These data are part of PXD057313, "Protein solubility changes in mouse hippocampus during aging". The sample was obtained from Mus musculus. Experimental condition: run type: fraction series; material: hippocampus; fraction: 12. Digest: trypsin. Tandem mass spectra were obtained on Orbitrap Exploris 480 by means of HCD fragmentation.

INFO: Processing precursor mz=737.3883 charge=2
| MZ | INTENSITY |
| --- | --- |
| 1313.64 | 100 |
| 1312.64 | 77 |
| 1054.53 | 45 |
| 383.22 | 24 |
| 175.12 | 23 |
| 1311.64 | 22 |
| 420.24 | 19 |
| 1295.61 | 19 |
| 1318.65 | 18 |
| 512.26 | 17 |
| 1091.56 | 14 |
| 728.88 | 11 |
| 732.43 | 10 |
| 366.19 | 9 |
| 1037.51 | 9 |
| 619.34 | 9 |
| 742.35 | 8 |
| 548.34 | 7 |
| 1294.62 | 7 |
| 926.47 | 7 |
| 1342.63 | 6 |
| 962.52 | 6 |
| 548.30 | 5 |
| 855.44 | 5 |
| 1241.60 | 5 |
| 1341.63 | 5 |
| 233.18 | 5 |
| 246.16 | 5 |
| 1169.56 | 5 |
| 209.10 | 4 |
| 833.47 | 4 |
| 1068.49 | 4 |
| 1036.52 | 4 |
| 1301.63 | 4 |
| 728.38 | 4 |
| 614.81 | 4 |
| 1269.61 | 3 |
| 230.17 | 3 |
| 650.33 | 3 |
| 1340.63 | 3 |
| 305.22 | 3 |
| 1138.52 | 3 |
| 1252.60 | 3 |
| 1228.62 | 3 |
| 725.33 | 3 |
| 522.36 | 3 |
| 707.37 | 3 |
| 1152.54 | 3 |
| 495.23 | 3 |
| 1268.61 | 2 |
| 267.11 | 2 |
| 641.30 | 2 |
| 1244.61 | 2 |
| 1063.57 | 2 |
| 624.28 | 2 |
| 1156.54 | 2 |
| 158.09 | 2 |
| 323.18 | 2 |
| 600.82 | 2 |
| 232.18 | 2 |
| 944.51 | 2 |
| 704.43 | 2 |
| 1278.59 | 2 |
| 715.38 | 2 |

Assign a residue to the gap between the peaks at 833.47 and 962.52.
The match is glutamate (E): gap 129.05, residue mass 129.04.

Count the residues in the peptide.
Its length is 10 residues.

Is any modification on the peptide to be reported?
Yes, modified as follows: a TMTpro tag on the N-terminus.

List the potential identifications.
(+304.21)-DQALTEEHAR, probability 99%

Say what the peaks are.
158.09 [y1-NH3]; 175.12 [y1]; 209.10 [internal HA]; 246.16 [y2]; 267.11 [internal EH]; 305.22 [whole tag]; 366.19 [y3-NH3]; 383.22 [y3]; 420.24 [b1]; 495.23 [y4-NH3]; 512.26 [y4]; 548.30 [b2]; 614.81 [b8^2+]; 619.34 [b3]; 624.28 [y5-NH3]; 641.30 [y5]; 650.33 [b9^2+]; 704.43 [a4]; 725.33 [y6-NH3]; 728.38 [prec-H2O^2+]; 728.88 [prec-NH3^2+]; 732.43 [b4]; 742.35 [y6]; 833.47 [b5]; 855.44 [y7]; 926.47 [y8]; 944.51 [b6-H2O]; 962.52 [b6]; 1036.52 [y9-H2O]; 1037.51 [y9-NH3]; 1054.53 [y9]; 1063.57 [a7]; 1091.56 [b7]; 1228.62 [b8]

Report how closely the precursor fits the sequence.
The error is +5.2 ppm relative to the theoretical m/z of 737.3845.

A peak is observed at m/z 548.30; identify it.
Assignment for m/z 548.30: b2, i.e. the first 2 residues (DQ), charge 1+.

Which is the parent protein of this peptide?
Alpha-actinin-1 (Actn1, Q7TPR4), residues 615 to 624.

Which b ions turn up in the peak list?
b1, b2, b3, b4, b5, b6, b7, b8 and b9.